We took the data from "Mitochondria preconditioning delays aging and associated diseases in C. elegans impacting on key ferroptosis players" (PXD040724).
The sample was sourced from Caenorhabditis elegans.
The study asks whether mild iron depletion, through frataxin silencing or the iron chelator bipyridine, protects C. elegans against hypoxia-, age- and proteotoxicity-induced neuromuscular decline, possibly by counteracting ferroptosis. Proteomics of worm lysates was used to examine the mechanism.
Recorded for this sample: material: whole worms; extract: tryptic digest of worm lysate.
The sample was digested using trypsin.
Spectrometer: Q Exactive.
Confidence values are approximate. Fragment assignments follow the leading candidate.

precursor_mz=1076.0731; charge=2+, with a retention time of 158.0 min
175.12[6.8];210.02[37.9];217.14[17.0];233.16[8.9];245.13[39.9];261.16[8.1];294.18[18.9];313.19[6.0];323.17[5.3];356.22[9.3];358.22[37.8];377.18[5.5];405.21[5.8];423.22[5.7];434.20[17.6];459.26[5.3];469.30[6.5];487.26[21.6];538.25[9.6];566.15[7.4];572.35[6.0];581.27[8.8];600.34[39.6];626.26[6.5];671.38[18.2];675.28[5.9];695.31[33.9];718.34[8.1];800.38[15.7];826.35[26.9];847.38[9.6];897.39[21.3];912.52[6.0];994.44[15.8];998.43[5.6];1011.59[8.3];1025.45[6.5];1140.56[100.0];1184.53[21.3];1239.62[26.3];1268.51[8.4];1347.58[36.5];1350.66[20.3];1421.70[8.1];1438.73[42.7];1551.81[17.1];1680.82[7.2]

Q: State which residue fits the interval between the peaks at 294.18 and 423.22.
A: A difference of 129.04 is observed; it matches glutamate (E), residue mass 129.04.

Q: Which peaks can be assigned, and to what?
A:
mz,ion
294.18,y2+
423.22,y3+
538.25,y4+
800.38,y6+
1140.56,y9+
1239.62,y10+
1438.73,y12+
1551.81,y13+
245.13,b2+
358.22,b3+
600.34,b5+
912.52,b8+
1011.59,b9+
405.21,y3-H2O+
897.39,y7-H2O+
1350.66,y11-NH3+
1421.70,y12-NH3+
217.14,a2+
572.35,a5+
356.22,internal LLE
469.30,internal LLEI
487.26,internal MLLE
718.34,internal PKDYVD

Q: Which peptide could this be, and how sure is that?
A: LMLLEIAQVPKDYVDEFK (secure, 99%)

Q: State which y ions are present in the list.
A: y2, y3, y4, y6, y9, y10, y12 and y13.